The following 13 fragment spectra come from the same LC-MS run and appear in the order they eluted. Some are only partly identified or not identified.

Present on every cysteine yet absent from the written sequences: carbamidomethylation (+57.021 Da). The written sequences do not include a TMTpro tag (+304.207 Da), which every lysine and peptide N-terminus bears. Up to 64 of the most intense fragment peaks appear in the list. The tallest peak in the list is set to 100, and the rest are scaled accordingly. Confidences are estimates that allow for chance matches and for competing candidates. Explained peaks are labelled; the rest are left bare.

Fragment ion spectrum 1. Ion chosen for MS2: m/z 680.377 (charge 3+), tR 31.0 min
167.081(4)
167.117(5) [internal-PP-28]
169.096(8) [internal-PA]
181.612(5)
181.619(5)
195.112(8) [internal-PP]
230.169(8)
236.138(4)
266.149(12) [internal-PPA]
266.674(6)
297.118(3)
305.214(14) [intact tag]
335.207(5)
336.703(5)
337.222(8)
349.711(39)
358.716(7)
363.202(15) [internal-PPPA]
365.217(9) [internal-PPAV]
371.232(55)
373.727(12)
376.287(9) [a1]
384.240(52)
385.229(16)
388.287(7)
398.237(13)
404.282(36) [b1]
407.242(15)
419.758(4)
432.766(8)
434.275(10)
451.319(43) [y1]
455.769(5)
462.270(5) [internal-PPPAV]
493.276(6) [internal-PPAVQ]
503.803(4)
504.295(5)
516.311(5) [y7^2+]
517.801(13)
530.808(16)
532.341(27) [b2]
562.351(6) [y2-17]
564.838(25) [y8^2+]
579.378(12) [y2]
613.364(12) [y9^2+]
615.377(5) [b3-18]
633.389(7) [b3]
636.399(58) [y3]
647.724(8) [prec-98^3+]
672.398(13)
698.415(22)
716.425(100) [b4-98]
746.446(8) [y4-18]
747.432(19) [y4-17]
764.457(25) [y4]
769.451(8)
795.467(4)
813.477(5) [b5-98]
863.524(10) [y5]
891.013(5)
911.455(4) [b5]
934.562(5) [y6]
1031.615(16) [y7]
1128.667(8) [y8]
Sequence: VQTT[Phospho]PPPAVQGQK, probable
Elemental formula: C75[13C]14H150N19[15N]4O28P
Monoisotopic mass: 2038.1109 Da
Explained intensity: 58%
Stretches of unproven order: none

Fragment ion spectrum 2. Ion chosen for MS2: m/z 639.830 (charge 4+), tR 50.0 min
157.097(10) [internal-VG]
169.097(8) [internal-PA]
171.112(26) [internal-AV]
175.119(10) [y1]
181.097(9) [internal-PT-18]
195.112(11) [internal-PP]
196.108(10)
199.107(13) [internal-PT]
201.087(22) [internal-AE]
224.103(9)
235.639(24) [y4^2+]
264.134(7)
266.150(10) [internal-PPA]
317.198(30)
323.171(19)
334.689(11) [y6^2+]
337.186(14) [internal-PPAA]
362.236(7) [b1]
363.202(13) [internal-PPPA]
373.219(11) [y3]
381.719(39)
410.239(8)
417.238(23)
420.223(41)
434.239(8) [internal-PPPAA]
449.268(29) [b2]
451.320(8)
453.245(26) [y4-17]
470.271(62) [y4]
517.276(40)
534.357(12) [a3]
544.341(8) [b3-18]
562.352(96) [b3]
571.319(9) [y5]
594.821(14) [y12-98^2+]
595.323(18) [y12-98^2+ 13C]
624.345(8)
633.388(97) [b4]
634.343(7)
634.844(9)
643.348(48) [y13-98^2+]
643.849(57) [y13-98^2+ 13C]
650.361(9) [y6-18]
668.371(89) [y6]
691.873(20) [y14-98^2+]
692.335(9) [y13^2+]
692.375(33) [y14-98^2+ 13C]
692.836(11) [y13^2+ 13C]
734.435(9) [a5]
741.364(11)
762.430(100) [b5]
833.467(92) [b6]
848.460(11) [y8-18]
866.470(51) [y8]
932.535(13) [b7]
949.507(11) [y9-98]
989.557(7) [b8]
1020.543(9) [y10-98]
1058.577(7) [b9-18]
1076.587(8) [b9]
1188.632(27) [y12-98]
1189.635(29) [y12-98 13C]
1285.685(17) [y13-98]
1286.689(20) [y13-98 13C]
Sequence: GSLAEAVGSPPPAAT[Phospho]PTPTPPTR, secure
Elemental formula: C103[13C]7H180N27[15N]2O38P
Monoisotopic mass: 2555.2957 Da
Explained intensity: 83%
Stretches of unproven order: P11-T15, P16-T17, P21-T22

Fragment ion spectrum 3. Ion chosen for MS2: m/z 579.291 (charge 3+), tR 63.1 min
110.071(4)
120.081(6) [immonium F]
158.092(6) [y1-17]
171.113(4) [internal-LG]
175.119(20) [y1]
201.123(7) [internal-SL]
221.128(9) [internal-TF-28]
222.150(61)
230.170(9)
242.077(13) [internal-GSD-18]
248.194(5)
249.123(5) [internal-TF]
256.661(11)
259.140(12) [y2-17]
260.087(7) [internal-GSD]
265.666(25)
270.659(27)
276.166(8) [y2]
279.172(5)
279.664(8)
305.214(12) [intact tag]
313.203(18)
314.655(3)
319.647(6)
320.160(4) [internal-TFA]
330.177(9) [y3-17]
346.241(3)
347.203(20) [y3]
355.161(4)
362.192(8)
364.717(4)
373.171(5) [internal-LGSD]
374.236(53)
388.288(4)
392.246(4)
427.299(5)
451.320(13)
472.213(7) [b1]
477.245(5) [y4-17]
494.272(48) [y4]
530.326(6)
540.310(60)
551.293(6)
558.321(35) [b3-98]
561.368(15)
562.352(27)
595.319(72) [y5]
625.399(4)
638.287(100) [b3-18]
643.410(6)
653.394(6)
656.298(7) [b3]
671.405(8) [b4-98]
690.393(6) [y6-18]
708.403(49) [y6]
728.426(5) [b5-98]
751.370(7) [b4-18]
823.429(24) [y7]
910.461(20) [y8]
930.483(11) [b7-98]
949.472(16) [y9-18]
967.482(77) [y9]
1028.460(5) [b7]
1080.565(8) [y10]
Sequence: S[Phospho]PSLGSDLTFATR, secure
Elemental formula: C66[13C]7H120N17[15N]2O27P
Monoisotopic mass: 1734.8514 Da
Explained intensity: 62%
Stretches of unproven order: P2-S3

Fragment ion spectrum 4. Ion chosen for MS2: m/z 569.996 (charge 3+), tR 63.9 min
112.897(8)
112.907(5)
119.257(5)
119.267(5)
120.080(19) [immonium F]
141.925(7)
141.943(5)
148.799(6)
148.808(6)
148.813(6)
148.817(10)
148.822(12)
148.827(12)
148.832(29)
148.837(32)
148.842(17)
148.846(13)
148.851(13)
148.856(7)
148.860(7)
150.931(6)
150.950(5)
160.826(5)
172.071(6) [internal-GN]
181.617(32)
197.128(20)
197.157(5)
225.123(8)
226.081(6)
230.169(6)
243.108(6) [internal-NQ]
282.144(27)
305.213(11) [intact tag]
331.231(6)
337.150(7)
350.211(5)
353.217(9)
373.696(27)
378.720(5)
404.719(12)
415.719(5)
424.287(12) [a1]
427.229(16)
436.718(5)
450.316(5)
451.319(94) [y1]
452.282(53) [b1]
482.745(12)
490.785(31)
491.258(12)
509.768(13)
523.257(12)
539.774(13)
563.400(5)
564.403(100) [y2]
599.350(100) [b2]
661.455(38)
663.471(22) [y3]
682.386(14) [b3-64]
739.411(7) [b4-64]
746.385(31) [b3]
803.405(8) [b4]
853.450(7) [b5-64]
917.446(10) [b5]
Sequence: FFM[Oxidation]GNQVLK, secure
Elemental formula: C67[13C]14H128N14[15N]4O19S
Monoisotopic mass: 1706.9675 Da
Explained intensity: 47%
Stretches of unproven order: none

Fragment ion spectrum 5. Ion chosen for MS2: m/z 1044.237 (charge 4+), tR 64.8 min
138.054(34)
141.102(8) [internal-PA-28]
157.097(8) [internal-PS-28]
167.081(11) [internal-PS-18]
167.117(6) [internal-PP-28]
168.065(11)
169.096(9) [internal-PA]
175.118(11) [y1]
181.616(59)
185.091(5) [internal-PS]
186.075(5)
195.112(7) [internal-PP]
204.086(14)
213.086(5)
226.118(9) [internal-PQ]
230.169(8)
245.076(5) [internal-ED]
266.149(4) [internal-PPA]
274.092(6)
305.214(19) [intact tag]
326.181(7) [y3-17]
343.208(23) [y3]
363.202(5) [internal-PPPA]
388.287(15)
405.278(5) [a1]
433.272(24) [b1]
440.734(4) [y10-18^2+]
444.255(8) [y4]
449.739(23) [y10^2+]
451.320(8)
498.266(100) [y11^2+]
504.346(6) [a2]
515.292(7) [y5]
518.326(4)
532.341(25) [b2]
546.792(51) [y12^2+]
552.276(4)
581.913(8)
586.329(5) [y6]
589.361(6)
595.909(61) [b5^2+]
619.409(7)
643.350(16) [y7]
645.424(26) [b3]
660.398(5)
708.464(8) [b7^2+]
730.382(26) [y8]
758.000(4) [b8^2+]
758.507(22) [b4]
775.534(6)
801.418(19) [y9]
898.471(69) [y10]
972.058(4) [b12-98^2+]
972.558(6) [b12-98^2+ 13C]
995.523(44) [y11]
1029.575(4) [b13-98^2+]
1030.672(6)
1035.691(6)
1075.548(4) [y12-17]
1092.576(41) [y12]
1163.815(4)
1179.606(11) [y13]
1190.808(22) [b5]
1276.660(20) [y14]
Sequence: QVLLKPQVS[Phospho]EDDDDS[Phospho]DTDEPSPPPASGAATPAR, uncertain; else QVLLKPQVS[Phospho]EDDDDSDT[Phospho]DEPSPPPASGAATPAR, outside chance
The doubt is over which residue is modified.

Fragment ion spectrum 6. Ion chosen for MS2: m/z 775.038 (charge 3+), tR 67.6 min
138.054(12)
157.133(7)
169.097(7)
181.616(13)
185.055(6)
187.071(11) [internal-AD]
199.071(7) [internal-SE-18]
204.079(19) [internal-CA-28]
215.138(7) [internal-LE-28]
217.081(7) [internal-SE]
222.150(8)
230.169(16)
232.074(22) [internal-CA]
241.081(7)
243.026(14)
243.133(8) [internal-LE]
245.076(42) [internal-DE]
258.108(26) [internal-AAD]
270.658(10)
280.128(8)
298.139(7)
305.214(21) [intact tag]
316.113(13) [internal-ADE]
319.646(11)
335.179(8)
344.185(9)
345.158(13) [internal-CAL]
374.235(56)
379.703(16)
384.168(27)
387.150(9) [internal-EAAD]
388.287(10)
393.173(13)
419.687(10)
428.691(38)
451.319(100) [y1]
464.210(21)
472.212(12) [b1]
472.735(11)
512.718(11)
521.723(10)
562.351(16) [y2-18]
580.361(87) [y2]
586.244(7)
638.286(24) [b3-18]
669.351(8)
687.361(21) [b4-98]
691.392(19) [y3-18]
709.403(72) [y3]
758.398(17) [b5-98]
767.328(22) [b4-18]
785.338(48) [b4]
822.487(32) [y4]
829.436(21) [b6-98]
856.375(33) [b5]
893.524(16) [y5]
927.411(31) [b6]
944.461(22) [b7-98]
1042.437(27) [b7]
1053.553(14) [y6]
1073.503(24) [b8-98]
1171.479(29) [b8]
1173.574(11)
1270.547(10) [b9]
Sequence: S[Phospho]PSEAADEVCALEEK, secure
Elemental formula: C82[13C]14H158N19[15N]4O38PS
Monoisotopic mass: 2322.0948 Da
Explained intensity: 70%
Stretches of unproven order: P2-E4

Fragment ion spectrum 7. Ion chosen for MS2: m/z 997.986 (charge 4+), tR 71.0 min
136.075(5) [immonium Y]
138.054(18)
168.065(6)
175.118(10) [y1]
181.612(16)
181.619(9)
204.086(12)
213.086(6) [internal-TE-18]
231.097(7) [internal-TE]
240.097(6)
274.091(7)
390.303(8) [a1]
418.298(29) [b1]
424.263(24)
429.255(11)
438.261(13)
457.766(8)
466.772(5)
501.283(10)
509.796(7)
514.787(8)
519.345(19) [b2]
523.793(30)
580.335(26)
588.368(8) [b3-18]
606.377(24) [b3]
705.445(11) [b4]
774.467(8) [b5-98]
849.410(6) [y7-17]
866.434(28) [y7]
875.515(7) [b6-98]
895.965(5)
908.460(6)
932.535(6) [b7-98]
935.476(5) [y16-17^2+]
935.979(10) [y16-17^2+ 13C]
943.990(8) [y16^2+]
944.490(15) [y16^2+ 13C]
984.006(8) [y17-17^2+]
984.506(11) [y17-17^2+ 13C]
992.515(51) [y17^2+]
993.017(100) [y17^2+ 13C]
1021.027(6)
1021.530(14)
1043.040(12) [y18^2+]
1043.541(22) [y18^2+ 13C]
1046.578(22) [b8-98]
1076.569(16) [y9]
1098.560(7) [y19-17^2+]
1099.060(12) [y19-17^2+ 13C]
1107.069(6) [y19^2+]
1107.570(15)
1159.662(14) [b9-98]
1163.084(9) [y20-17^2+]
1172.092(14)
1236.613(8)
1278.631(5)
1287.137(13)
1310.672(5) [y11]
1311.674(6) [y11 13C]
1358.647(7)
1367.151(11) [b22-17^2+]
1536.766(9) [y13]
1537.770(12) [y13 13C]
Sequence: ITSVS[Phospho]TGNLCTEEQTPPPRPEAYPIPTQTYTR, favoured; else ITSVST[Phospho]GNLCTEEQTPPPRPEAYPIPTQTYTR, outside chance
The doubt is over which residue is modified.

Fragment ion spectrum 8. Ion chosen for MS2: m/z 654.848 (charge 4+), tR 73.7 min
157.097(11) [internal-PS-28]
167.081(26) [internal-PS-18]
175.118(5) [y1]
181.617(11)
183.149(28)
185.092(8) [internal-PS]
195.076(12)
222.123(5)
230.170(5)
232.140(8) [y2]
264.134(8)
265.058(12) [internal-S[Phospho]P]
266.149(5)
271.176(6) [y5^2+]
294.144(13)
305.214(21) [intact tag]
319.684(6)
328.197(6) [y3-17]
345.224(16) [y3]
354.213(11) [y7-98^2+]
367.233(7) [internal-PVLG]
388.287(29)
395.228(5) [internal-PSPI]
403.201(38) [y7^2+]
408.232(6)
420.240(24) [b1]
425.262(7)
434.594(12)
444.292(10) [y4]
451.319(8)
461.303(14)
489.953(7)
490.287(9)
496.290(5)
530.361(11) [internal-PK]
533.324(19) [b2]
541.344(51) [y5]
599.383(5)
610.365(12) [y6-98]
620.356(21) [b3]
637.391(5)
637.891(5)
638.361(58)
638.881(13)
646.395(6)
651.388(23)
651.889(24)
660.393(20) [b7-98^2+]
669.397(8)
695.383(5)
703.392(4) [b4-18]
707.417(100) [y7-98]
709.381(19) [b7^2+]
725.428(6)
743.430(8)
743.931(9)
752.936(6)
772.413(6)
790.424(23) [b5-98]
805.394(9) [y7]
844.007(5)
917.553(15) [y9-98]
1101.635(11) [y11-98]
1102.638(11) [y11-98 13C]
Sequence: DLSTS[Phospho]PKPSPIPS[Phospho]PVLGR, probable; else DLST[Phospho]SPKPSPIPS[Phospho]PVLGR, outside chance
The doubt is over which residue is modified.
Elemental formula: C98[13C]14H190N24[15N]4O38P2
Monoisotopic mass: 2615.3622 Da
Explained intensity: 58%
Stretches of unproven order: T4-K7, P8-I11, P12-S13

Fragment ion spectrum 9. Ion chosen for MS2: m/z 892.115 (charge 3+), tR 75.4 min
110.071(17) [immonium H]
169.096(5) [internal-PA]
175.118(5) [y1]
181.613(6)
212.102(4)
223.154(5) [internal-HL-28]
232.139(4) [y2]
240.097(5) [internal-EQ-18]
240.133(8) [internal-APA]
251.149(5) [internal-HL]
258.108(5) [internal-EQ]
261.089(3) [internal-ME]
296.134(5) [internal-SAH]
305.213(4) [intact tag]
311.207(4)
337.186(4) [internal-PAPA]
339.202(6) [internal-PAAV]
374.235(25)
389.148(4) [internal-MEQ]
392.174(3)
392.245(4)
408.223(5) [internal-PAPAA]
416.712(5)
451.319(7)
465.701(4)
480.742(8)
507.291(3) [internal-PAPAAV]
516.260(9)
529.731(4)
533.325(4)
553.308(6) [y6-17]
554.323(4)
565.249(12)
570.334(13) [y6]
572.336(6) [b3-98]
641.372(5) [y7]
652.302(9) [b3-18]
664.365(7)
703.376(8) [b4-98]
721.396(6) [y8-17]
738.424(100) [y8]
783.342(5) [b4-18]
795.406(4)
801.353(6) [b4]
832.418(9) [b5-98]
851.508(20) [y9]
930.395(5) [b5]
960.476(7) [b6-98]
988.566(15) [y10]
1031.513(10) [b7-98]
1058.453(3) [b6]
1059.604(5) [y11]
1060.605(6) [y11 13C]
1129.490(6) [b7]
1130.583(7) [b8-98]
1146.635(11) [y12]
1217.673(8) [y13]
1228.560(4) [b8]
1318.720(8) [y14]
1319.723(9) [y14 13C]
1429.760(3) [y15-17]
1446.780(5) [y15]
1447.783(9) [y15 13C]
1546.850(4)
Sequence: S[Phospho]PTMEQAVQTASAHLPAPAAVGR, probable
Elemental formula: C105[13C]7H186N31[15N]2O38PS
Monoisotopic mass: 2673.3270 Da
Explained intensity: 77%
Stretches of unproven order: S1-M4, P18-V21

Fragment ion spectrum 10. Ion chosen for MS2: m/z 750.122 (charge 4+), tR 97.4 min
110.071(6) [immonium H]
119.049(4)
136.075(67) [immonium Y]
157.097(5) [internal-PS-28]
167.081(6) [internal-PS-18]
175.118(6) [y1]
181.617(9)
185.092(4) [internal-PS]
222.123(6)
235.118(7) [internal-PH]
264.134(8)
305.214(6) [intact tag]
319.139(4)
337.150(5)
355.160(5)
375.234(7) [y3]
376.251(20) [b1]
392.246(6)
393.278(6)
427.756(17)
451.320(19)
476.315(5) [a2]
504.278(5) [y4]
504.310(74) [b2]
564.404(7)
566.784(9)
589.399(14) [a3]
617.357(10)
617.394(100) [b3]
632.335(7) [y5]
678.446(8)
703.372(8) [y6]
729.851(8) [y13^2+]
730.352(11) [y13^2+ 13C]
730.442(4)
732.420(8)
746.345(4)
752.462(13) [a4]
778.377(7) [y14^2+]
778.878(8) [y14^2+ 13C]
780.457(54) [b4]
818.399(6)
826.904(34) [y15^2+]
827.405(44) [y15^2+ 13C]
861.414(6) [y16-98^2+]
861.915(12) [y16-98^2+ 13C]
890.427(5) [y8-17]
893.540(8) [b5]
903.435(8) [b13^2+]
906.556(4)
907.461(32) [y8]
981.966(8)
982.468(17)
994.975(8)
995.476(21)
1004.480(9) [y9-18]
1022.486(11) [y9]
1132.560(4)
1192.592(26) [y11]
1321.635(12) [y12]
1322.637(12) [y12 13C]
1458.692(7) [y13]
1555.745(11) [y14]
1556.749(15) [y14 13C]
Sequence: AQLYLPSTS[Phospho]PPHEGLDGFAQELSR, probable; else AQLYLPS[Phospho]TSPPHEGLDGFAQELSR, outside chance
The doubt is over which residue is modified.
Elemental formula: C124[13C]7H203N32[15N]2O44P
Monoisotopic mass: 2996.4606 Da
Explained intensity: 77%
Stretches of unproven order: P6-S9, G14-L15, G17-F18, L22-S23

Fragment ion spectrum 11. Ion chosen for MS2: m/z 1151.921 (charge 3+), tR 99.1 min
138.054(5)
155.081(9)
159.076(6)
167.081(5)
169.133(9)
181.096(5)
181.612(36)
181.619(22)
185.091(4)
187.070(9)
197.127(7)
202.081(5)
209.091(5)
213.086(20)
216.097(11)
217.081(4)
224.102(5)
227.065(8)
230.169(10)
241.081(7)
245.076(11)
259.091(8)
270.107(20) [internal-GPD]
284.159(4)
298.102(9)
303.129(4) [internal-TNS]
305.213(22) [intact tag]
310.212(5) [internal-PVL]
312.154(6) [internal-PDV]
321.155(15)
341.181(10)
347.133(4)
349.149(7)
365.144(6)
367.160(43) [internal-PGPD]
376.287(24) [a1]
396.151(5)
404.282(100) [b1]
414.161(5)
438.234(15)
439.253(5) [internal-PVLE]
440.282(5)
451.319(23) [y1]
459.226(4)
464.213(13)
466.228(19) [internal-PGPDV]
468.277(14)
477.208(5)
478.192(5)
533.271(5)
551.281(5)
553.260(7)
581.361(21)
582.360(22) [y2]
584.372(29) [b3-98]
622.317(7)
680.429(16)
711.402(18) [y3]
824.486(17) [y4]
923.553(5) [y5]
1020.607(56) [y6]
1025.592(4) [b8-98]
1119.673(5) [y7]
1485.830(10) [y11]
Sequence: VPT[Phospho]PSSVASAETNSQQPGPDVPVLEMK, uncertain; else VPTPS[Phospho]SVASAETNSQQPGPDVPVLEMK, outside chance; else VPTPSS[Phospho]VASAETNSQQPGPDVPVLEMK, outside chance
The doubt is over which residue is modified.

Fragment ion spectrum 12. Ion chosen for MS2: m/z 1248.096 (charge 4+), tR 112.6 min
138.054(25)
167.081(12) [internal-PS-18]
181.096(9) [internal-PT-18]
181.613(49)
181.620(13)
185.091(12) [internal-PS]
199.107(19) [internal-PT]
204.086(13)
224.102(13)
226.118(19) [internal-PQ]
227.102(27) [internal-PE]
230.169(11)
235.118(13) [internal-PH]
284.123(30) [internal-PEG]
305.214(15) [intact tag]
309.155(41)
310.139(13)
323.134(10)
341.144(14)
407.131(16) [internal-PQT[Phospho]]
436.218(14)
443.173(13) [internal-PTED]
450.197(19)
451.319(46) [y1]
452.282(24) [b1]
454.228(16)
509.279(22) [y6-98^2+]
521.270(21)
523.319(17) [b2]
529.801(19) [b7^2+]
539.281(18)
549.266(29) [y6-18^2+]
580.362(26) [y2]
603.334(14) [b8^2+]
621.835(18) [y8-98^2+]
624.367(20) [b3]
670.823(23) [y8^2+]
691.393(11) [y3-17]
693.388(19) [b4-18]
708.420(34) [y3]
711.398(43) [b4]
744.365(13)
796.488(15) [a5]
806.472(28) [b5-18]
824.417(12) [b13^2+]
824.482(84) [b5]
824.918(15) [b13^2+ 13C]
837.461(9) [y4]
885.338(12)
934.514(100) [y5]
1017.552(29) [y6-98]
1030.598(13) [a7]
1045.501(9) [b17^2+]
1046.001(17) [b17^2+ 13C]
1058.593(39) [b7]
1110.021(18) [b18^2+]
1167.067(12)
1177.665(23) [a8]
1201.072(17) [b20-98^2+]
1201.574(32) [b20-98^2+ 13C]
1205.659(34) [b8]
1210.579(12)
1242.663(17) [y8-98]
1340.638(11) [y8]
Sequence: FATSLPHFPGCAGPTEDELS[Phospho]LPEGPSVPSSSLPQT[Phospho]PEQEK, outside chance; else FATSLPHFPGCAGPTEDELSLPEGPSVPS[Phospho]SSLPQT[Phospho]PEQEK, outside chance; else FATSLPHFPGCAGPTEDELSLPEGPS[Phospho]VPSSSLPQT[Phospho]PEQEK, outside chance; else FATSLPHFPGCAGPTEDELSLPEGPSVPSS[Phospho]SLPQT[Phospho]PEQEK, outside chance
The doubt is over which residue is modified.

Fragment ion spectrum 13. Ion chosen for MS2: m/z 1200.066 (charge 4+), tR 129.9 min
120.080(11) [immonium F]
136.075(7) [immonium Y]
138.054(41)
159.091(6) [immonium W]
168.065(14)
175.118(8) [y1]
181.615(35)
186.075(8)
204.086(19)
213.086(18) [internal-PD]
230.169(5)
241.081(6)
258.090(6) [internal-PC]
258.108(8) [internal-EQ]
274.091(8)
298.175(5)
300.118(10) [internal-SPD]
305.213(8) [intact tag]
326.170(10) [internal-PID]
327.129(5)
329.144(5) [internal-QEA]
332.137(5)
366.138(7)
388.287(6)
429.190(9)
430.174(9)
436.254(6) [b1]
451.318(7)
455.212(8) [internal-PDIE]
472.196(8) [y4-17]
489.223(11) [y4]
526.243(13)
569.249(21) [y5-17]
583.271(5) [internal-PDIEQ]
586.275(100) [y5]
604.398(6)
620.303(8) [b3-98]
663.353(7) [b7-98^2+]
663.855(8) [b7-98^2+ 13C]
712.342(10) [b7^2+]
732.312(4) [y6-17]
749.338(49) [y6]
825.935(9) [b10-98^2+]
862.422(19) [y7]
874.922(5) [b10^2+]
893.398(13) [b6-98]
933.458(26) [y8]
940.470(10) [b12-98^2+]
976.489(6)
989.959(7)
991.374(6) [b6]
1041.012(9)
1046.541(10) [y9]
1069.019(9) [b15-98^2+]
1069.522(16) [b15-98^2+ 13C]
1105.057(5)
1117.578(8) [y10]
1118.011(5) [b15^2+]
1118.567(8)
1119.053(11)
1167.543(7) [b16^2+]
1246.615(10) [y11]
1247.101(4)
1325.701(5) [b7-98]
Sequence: MS[Phospho]DSADKPIDNDAEGVWSPDIEQSFQEALAIYPPCGR, favoured; else MSDS[Phospho]ADKPIDNDAEGVWSPDIEQSFQEALAIYPPCGR, outside chance
The doubt is over which residue is modified.

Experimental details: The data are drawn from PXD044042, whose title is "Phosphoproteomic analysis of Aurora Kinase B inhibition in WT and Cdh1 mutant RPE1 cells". Sampled organism(s): Homo sapiens. The study asks how inhibition of Aurora kinase B with barasertib changes protein phosphorylation in wild-type and Cdh1 mutant RPE1 cells. Conditions were multiplexed with TMT16 labelling, and phosphopeptides were enriched and analysed; both runs hold the pooled labelled mix. Experimental condition: strain: RPE1; material: cells; tmt mix: wild type and Cdh1 mutant, barasertib and untreated. Proteolysis: trypsin. MS instrument: Orbitrap Eclipse | fragmentation: HCD.